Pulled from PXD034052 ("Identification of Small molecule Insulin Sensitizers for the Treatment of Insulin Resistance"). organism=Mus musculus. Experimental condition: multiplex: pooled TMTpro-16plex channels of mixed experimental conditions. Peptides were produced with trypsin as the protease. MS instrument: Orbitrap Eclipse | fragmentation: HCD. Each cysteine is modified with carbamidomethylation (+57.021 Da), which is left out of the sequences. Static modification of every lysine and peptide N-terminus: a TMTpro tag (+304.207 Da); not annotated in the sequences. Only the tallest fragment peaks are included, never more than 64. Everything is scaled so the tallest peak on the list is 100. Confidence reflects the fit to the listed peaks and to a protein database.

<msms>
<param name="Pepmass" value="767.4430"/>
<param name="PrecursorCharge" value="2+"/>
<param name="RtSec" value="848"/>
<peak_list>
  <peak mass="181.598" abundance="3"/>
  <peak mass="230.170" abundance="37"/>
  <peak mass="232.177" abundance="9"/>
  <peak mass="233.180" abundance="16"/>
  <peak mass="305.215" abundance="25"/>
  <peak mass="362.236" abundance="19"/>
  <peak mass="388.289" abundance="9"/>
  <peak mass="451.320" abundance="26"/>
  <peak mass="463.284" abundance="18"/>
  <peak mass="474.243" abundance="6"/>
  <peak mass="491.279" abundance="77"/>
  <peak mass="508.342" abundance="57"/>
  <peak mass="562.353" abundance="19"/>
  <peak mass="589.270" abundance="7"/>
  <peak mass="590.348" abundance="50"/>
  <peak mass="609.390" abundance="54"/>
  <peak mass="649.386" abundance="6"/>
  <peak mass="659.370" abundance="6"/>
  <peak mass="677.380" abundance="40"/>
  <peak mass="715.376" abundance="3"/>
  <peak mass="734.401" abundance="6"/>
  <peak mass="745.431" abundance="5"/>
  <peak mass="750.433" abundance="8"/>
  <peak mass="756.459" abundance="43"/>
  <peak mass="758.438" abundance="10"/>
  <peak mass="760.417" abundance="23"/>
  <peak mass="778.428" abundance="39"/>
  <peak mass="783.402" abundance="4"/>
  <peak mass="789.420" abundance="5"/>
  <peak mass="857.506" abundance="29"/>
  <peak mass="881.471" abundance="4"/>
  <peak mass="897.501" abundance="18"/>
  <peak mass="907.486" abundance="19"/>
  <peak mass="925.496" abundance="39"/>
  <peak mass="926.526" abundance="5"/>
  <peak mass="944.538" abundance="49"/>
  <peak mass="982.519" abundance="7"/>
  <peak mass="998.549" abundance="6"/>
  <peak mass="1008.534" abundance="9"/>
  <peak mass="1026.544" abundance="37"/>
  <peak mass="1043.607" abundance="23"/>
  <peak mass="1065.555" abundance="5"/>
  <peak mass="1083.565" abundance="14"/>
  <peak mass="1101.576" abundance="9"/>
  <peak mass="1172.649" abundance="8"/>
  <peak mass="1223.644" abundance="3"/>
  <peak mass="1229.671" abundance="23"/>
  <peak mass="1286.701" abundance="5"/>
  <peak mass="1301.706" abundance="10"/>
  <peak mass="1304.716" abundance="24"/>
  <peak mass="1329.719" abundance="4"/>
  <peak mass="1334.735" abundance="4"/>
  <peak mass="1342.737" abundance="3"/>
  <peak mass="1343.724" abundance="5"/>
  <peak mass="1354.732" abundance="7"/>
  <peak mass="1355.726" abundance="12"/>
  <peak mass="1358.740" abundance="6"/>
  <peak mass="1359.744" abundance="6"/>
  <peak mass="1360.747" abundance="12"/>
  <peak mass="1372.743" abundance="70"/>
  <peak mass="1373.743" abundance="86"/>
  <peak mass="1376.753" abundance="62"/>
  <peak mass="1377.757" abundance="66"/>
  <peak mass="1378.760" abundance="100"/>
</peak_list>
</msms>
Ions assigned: 451.320 (y(1)) | 508.342 (y(2)) | 609.390 (y(3)) | 756.459 (y(4)) | 857.506 (y(5)) | 944.538 (y(6)) | 1043.607 (y(7)) | 1172.649 (y(8)) | 362.236 (b(1)) | 491.279 (b(2)) | 590.348 (b(3)) | 677.380 (b(4)) | 778.428 (b(5)) | 925.496 (b(6)) | 1026.544 (b(7)) | 1083.565 (b(8)) | 926.526 (y(6)-18) | 659.370 (b(4)-18) | 760.417 (b(5)-18) | 907.486 (b(6)-18) | 1008.534 (b(7)-18) | 1065.555 (b(8)-18) | 463.284 (a(2)) | 562.353 (a(3)) | 649.386 (a(4)) | 750.433 (a(5)) | 897.501 (a(6)) | 998.549 (a(7)) | 758.438 (precursor-18^2) | 305.215 (intact tag)
Candidate: GEVSTFTGK
Assignment confidence: near certain
Other possibilities: nothing close
Modified residues: only the fixed ones; Matched intensity: 55%; Bonds covered: 8 of 8; From protein: Malectin (Mlec, Q6ZQI3); Residues: 181-189; Organism: Mus musculus; Observed mass: 1532.871 Da; Order taken from the database: none